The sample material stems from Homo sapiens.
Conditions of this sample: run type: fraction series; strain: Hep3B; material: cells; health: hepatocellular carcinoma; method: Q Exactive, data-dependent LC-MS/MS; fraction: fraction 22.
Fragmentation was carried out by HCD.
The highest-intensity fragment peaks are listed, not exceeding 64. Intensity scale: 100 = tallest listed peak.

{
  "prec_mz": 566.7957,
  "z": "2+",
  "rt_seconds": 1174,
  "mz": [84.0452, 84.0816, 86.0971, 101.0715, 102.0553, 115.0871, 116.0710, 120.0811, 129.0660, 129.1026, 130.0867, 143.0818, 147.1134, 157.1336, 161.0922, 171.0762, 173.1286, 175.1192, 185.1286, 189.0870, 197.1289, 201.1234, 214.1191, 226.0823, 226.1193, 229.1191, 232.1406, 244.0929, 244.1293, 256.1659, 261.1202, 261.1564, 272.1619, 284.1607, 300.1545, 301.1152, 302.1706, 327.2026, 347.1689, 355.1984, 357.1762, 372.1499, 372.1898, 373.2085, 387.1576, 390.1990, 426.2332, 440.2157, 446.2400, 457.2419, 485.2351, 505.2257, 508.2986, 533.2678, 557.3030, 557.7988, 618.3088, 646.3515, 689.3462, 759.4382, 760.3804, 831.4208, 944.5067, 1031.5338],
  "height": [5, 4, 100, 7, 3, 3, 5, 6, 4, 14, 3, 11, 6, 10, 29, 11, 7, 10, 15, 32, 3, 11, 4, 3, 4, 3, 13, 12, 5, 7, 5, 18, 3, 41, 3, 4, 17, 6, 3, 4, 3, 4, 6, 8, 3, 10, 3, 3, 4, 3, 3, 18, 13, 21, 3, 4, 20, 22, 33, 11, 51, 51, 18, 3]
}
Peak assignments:
Imm-E-18	84.05
Imm-K-17	84.08
Imm-L/I	86.10
Imm-E	102.06
int(AA-28)	115.09
y1-18	129.10
y1-17	130.09
int(AA)	143.08
y1	147.11
int(LA-28)	157.13
a2	161.09
b2-18	171.08
int(SL-28)	173.13
int(LA)	185.13
b2	189.09
int(SL)	201.12
int(AAA)	214.12
int(EN-18)	226.08
int(LD)	229.12
int(EN)	244.09
y2-17	244.13
int(LAA)	256.17
y2	261.16
int(SLA)	272.16
b3-18	284.16
int(ALD)	300.15
b3	302.17
int(LAAA)	327.20
b4-18	355.20
y3-18	372.19
b4	373.21
y3	390.20
b5-18	426.23
y4	505.23
y5	618.31
y6	689.35
y7	760.38
y8	831.42
y9	944.51
y10	1031.53
ID: TSLAAALDENK (0.99)
Calculated monoisotopic mass: 1131.5772 Da
Precursor mass error: -0.3 ppm
Matched intensity: 79%
Source protein: Mitochondrial proton/calcium exchanger protein (LETM1, O95202)
Position in protein: 669-679
Species: Homo sapiens
Observed mass: 1131.577 Da
Residues whose order the peaks leave open: none